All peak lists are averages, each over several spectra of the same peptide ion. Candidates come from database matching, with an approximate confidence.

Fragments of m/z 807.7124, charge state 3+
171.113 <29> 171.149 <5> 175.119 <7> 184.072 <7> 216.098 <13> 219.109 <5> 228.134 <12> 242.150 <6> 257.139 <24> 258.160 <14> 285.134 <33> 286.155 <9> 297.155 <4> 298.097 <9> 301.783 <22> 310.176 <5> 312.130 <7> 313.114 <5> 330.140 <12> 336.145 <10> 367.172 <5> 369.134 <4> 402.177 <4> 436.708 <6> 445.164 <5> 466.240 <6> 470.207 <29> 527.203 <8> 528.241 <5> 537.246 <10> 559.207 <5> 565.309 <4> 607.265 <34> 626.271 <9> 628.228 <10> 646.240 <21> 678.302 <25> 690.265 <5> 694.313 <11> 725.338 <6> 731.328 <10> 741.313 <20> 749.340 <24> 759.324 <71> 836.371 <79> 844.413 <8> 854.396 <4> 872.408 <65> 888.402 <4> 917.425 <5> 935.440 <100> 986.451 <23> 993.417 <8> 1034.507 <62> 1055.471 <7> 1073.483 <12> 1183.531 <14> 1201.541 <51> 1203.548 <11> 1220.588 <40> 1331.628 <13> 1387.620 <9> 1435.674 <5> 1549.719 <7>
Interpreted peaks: 310.176 y2 +YK | 470.207 y3 +C[+57.0215] | 607.265 y4 +H | 678.302 y5 +A | 749.340 y6 +A | 836.371 y7 +S | 935.440 y8 +V | 1034.507 y9 +V | 1220.588 y10 +W | 1435.674 y12 +SQ | 1549.719 y13 +N | 285.134 b2 +HF | 445.164 b3 +C[+57.0215] | 559.207 b5 +GG | 646.240 b6 +S | 759.324 b7 +L | 872.408 b8 +I | 436.708 b8^2+ | 986.451 b9 +N | 1073.483 b10 +S | 537.246 b10^2+ | 1201.541 b11 +Q | 1387.620 b12 +W | 694.313 b12^2+ | 917.425 y8-H2O | 1331.628 y11-NH3 | 628.228 b6-H2O | 741.313 b7-H2O | 854.396 b8-H2O | 1055.471 b10-H2O | 528.241 b10-H2O^2+ | 1183.531 b11-H2O | 257.139 a2 | 731.328 a7 | 844.413 a8 | 216.098 int SQ | 228.134 int IN | 258.160 int WV-CO | 286.155 int WV | 298.097 int HC[+57.0215] | 312.130 int NSQ-H2O | 330.140 int NSQ | 367.172 int SAAH | 369.134 int AHC[+57.0215] | 402.177 int SQW
Match: HFC[+57.0215]GGSLINSQWVVSAAHC[+57.0215]YK 0.99
Monoisotopic mass: 2420.1154 Da

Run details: The material is from Escherichia coli. Peptides were fragmented with HCD.